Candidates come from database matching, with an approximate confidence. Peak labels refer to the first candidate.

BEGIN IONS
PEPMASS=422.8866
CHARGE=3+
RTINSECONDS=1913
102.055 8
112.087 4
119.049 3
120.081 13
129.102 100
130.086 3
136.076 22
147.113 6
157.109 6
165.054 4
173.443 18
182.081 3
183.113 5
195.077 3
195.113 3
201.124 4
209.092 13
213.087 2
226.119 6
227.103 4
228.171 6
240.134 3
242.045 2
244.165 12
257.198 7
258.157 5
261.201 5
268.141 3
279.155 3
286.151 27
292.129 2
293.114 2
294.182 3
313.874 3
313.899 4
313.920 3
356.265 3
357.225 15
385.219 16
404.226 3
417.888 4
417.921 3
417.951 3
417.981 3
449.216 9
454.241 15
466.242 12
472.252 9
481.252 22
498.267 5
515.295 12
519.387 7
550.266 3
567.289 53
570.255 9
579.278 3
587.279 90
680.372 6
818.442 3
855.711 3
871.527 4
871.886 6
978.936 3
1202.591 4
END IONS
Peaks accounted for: 182.081: y1 | 466.242: y3 | 567.289: y4 | 680.372: y5 | 286.151: b2 | 385.219: b3 | 472.252: b4 | 587.279: b5 | 292.129: y2-H2O | 293.114: y2-NH3 | 449.216: y3-NH3 | 550.266: y4-NH3 | 268.141: b2-H2O | 454.241: b4-H2O | 570.255: b5-NH3 | 258.157: a2 | 357.225: a3 | 102.055: immonium E | 112.087: immonium R-NH3 | 136.076: immonium Y
Peptide call: REVSDLTRQY (confidence 99%)
Calculated monoisotopic mass: 1265.6364 Da
Cleavages seen: 7 of 9
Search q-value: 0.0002
Measured neutral mass: 1265.638 Da
Stretches of unproven order: R1-E2, R8-Q9

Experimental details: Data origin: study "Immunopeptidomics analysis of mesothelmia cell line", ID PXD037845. Taxon: Homo sapiens. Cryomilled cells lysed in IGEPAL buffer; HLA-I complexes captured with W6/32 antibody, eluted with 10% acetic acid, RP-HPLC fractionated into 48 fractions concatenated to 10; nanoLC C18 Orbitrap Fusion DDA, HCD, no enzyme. No protease digestion was performed before the peptides were measured. Data acquired on Orbitrap Fusion.